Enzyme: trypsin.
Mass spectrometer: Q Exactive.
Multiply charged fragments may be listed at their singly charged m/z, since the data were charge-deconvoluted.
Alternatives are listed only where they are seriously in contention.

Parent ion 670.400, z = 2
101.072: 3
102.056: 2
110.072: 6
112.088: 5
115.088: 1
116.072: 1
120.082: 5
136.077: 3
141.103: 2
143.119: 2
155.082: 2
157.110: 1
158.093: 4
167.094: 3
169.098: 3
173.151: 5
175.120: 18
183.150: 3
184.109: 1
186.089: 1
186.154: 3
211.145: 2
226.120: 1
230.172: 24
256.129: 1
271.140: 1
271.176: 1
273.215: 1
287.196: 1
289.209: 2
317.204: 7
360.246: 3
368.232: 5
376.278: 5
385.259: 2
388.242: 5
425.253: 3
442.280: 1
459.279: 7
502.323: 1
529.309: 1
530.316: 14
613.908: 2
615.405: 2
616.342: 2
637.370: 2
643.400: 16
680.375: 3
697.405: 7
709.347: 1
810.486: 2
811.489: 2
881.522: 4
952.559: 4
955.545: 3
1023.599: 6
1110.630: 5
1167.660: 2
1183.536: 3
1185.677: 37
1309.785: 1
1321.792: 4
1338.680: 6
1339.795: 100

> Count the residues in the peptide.
Residues: 12.

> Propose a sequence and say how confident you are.
[+229.1629]-SAAALPASGPLR [99%]

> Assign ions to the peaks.
112.09: imm R-NH3; 157.11: y1-H2O; 158.09: y1-NH3; 175.12: y1; 230.17: cleaved tag; 256.13: int. PAS; 271.18: y2-NH3; 289.21: a1; 317.20: b1; 360.25: a2; 368.23: y3-NH3; 385.26: y3; 388.24: b2; 425.25: y4-NH3; 442.28: y4; 459.28: b3; 502.32: a4; 529.31: y5; 530.32: b4; 615.41: a5; 643.40: b5; 680.38: y7-NH3; 697.41: y7; 810.49: y8; 811.49: b7; 881.52: y9; 952.56: y10; 955.55: b9; 1023.60: y11; 1339.80: prec

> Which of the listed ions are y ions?
y1, y3, y4, y5, y7, y8, y9, y10 and y11.

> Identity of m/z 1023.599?
The peak at m/z 1023.599 belongs to y11, i.e. the last 11 residues (AAALPASGPLR), charge 1+.